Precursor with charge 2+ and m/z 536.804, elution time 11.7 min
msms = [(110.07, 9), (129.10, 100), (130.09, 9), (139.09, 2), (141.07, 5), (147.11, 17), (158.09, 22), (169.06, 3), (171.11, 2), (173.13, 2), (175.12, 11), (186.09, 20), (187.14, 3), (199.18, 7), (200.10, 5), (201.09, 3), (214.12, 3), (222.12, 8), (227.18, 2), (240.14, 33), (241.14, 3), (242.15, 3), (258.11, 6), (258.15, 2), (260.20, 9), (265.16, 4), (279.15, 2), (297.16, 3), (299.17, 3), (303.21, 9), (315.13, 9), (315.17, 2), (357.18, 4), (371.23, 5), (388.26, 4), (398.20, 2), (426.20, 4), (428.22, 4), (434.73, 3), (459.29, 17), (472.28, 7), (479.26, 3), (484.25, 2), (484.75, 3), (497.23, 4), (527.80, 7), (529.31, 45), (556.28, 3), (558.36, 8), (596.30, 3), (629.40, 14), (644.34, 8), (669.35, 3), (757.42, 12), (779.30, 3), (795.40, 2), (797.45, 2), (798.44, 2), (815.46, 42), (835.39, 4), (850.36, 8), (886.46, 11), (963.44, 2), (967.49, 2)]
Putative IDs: {"EKGEAVAQLK": 0.99}
PTMs: none; Molecular formula: C46H81N13O16; Monoisotopic mass: 1071.5924 Da; Bonds covered: 9 of 9; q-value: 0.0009; Observed mass: 1071.593 Da; Order not fixed by the main ion series: none
Peak assignments: 147.11 y1; 260.20 y2; 388.26 y3; 459.29 y4; 558.36 y5; 629.40 y6; 815.46 y8; 472.28 y9++; 258.15 b2; 315.17 b3; 129.10 y1-H2O; 130.09 y1-NH3; 371.23 y3-NH3; 797.45 y8-H2O; 798.44 y8-NH3; 240.14 b2-H2O; 297.16 b3-H2O; 426.20 b4-H2O; 497.23 b5-H2O; 596.30 b6-H2O; 795.40 b8-H2O; 398.20 b8-H2O++; 527.80 p-H2O++; 242.15 AVA internal; 258.11 GEA internal; 299.17 VAQ internal; 357.18 GEAV internal
Looks chimeric with: NAELDPEKR/2 at m/z 536.28, with 175.12 y1; 186.09 b2; 303.21 y2; 315.13 b3; 428.22 b4; 529.31 y4; 644.34 y5; 757.42 y6; 886.46 y7

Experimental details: Digested with trypsin. Fragmentation | HCD.